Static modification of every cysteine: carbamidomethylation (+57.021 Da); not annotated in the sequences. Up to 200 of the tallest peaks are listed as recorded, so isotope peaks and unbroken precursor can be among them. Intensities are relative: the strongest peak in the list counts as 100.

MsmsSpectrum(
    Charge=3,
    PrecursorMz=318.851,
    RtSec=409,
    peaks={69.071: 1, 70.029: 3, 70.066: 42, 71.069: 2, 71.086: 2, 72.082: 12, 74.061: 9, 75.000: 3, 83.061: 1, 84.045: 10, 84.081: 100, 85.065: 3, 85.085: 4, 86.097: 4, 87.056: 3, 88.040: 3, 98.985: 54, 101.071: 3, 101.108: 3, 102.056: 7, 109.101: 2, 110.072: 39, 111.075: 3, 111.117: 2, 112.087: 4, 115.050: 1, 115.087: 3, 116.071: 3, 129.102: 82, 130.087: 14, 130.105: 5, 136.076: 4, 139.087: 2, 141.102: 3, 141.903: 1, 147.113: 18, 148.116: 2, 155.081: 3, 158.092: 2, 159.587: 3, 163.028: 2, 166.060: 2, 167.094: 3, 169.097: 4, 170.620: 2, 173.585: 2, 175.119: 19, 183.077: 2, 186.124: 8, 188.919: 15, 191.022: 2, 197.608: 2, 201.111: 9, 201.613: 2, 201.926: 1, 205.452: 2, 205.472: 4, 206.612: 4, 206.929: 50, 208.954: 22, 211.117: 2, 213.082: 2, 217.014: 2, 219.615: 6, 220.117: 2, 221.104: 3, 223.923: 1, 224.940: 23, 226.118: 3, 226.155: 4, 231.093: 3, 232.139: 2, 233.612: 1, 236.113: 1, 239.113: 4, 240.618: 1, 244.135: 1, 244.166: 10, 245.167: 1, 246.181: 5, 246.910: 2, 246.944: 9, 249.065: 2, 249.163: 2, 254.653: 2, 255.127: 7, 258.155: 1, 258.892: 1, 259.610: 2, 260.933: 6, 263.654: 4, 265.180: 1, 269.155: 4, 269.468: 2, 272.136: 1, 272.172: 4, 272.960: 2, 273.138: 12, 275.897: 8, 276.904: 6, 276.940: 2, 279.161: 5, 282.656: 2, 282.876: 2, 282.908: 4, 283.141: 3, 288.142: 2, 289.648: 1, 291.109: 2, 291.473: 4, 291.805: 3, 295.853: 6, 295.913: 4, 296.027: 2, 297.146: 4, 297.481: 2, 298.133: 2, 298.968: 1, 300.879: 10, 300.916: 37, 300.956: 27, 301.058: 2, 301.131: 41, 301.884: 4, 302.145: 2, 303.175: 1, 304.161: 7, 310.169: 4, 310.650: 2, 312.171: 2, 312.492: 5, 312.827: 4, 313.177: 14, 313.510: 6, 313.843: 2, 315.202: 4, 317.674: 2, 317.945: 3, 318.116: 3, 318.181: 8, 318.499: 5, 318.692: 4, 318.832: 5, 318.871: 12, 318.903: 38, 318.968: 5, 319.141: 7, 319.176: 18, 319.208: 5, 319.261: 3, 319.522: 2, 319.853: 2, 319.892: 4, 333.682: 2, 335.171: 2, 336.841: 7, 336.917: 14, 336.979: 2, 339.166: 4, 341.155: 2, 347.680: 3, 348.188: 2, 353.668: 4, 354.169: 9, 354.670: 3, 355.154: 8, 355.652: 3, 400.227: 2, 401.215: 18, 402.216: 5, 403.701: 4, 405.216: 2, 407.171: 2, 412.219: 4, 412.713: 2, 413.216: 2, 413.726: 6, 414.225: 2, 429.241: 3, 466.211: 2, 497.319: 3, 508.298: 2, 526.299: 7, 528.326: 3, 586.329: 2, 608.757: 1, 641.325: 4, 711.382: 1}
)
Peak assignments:
m/z 147.113: y1+
m/z 74.061: y1++
m/z 244.166: y2+
m/z 315.202: y3+
m/z 641.325: y6+
m/z 413.726: y8++
m/z 186.124: b2+
m/z 429.241: b4+
m/z 526.299: b5+
m/z 263.654: b5++
m/z 711.382: b7+
m/z 129.102: y1-H2O+
m/z 130.087: y1-NH3+
m/z 226.155: y2-H2O+
m/z 405.216: y8-NH3++
m/z 169.097: b2-NH3+
m/z 412.219: b4-NH3+
m/z 206.612: b4-NH3++
m/z 254.653: b5-H2O++
m/z 347.680: b7-NH3++
m/z 101.108: a1+
m/z 313.177: precursor-NH3+++
m/z 70.066: immonium P
m/z 84.081: immonium K-NH3
m/z 87.056: immonium N
m/z 88.040: immonium D
m/z 71.069: immonium P isotope
m/z 85.085: immonium K-NH3 isotope
m/z 130.105: y1-H2O+ isotope
m/z 148.116: y1+ isotope
m/z 245.167: y2+ isotope
m/z 313.510: precursor-NH3+++ isotope
m/z 313.843: precursor-NH3+++ 2nd isotope
m/z 414.225: y8++ isotope
Rank 1: KGKDPNAPK - 99%
Modifications: none
Calculated monoisotopic mass: 953.5294 Da
Protein match: FACT complex subunit SSRP1 (SSRP1, Q08945)
Taxon: Homo sapiens
Precursor neutral mass: 953.531 Da

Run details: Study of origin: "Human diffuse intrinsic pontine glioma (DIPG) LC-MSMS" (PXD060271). Sample source (organism): Homo sapiens. The protein sample was treated with trypsin for digestion. The mass spectrometer used was Q Exactive HF, with HCD as the fragmentation method.